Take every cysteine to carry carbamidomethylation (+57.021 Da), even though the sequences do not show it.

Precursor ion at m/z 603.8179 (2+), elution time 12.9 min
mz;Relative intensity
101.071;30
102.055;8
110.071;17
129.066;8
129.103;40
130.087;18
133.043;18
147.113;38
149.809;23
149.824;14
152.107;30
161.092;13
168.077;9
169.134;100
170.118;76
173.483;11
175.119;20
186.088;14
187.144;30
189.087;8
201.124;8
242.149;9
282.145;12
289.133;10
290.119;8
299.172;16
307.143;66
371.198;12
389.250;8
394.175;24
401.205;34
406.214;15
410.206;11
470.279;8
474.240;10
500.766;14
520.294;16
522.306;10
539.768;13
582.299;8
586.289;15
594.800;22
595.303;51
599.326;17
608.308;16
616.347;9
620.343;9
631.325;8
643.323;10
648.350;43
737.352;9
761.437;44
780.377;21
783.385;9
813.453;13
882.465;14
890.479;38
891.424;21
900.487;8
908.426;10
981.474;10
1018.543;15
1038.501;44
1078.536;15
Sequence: TSQEIQMK(+86.04)R
Probability: 45%
Close rivals: TSQELQMK(+86.04)R [45%]
The sequence fits with Ile and with Leu.
Observed mass: 1205.621 Da
Fragment ions for the first candidate: 101.071: immonium Q; 102.055: immonium E; 161.092: a2; 175.119: y1; 189.087: b2; 389.250: y2; 474.240: int. QMK(+86.04); 500.766: y7-H2O(2+); 520.294: y3; 594.800: precursor-H2O(2+); 595.303: precursor-NH3(2+); 631.325: y4-NH3; 648.350: y4; 761.437: y5; 890.479: y6; 1018.543: y7

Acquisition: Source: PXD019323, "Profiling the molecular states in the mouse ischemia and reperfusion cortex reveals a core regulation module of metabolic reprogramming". Origin (species): Mus musculus. Digest: trypsin. Precursors were fragmented using HCD; instrument: Q Exactive Plus.